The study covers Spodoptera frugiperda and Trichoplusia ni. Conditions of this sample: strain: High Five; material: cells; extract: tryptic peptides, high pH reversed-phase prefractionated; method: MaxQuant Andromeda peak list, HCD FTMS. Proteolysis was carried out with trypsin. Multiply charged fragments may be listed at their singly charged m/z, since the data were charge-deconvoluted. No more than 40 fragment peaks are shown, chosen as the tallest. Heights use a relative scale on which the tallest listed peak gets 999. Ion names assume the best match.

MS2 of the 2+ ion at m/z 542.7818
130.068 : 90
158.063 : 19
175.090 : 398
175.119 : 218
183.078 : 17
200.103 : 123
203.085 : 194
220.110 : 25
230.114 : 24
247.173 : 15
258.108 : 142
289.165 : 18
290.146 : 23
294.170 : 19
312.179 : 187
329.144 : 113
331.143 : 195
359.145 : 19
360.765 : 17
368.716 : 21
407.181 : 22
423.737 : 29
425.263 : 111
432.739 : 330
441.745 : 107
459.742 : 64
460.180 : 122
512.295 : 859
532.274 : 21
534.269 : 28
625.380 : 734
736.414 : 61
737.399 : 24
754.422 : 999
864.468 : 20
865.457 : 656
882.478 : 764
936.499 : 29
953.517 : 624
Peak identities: 175.12 -> y1, 312.18 -> y2, 425.26 -> y3, 512.30 -> y4, 625.38 -> y5, 754.42 -> y6, 882.48 -> y7, 441.75 -> y7++, 953.52 -> y8, 203.09 -> b2, 331.14 -> b3, 294.17 -> y2-H2O, 736.41 -> y6-H2O, 737.40 -> y6-NH3, 864.47 -> y7-H2O, 865.46 -> y7-NH3, 432.74 -> y7-H2O++, 936.50 -> y8-NH3, 175.09 -> a2, 534.27 -> precursor-NH3++, 200.10 -> int AQ, 230.11 -> int QE-CO, 258.11 -> int QE, 329.14 -> int AQE
Candidate sequences:
1. MAQEISIHR (0.99)
Modified residues: none | Bonds covered: 8 of 8 | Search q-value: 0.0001 | Observed mass: 1083.549 Da | Order not shown by the fragments: none